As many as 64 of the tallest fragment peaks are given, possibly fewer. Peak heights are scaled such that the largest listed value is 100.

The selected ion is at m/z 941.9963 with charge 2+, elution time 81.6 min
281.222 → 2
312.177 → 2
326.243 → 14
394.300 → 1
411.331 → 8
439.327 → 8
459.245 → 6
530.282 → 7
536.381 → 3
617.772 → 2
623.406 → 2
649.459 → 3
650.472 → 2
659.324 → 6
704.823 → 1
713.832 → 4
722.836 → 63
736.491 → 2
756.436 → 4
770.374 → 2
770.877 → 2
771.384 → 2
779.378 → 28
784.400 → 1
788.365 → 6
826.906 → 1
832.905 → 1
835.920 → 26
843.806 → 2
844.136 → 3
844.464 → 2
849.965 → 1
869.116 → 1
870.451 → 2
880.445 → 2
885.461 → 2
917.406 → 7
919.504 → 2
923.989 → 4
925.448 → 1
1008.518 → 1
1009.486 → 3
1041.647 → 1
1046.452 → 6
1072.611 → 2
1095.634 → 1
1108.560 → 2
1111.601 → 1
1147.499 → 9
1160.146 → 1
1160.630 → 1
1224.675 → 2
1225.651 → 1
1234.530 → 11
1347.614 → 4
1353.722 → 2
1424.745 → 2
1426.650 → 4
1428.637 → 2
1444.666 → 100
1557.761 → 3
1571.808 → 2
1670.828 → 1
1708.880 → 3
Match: IVLLPLSTEEEEAFHR
Est. probability: 99%
Modified residues: none; Matched intensity: 87%; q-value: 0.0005
Peak annotations: y_2 at 312.177 | y_3 at 459.245 | y_4 at 530.282 | y_5 at 659.324 | y_6 at 788.365 | y_7 at 917.406 | y_8 at 1046.452 | y_9 at 1147.499 | y_10 at 1234.530 | y_10^2+ at 617.772 | y_11 at 1347.614 | y_12 at 1444.666 | y_12^2+ at 722.836 | y_13 at 1557.761 | y_13^2+ at 779.378 | y_14 at 1670.828 | y_14^2+ at 835.920 | y_15^2+ at 885.461 | b_3 at 326.243 | b_4 at 439.327 | b_5 at 536.381 | b_6 at 649.459 | b_7 at 736.491 | b_10 at 1095.634 | b_11 at 1224.675 | b_12 at 1353.722 | b_13 at 1424.745 | b_14 at 1571.808 | b_15 at 1708.880 | y_12-H2O at 1426.650 | y_12-H2O^2+ at 713.832 | y_13-H2O^2+ at 770.374 | y_14-H2O^2+ at 826.906 | a_4 at 411.331 | y_13-H2O^2+ isotope at 770.877 | y_13-H2O^2+ 2nd isotope at 771.384

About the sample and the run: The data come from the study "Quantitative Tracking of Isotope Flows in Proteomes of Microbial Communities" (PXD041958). The peptides come from proteins digested with trypsin. Fragmentation: CID; instrument: LTQ Orbitrap Velos.